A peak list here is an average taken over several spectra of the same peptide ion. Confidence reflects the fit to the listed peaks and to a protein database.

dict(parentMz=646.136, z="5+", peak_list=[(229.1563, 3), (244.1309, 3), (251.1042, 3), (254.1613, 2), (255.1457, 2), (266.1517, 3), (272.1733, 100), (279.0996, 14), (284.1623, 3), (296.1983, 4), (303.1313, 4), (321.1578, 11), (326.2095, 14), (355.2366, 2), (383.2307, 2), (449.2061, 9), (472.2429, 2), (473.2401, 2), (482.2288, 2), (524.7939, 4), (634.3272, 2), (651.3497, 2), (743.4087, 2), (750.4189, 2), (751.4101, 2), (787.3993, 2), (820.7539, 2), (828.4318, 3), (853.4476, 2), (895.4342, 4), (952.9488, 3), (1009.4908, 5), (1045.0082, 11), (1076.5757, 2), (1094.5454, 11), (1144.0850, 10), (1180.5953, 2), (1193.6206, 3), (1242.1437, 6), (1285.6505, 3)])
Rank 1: AVTNSPVVVALDYHNRDDALSFVDKIDPR (tentative)
Peak annotations: 272.17: y2, 279.10: int(DY), 449.21: int(SFVD), 296.20: int(PVV), 303.13: int(TNS), 284.16: int(SPV), 266.15: int(SPV-H2O), 244.13: int(DK), 251.10: int(DY-CO), 743.41: y6, 255.15: y2-NH3, 472.24: int(DKID), 750.42: b8-H2O, 1076.58: y9, 383.23: int(SPVV), 651.35: b7-H2O, 1180.60: y20(2+), 254.16: y2-H2O, 473.24: b5, 787.40: y20(3+), 853.45: y22(3+), 751.41: b8-NH3

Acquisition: This one is from Escherichia coli. For these spectra the fragmentation method was HCD.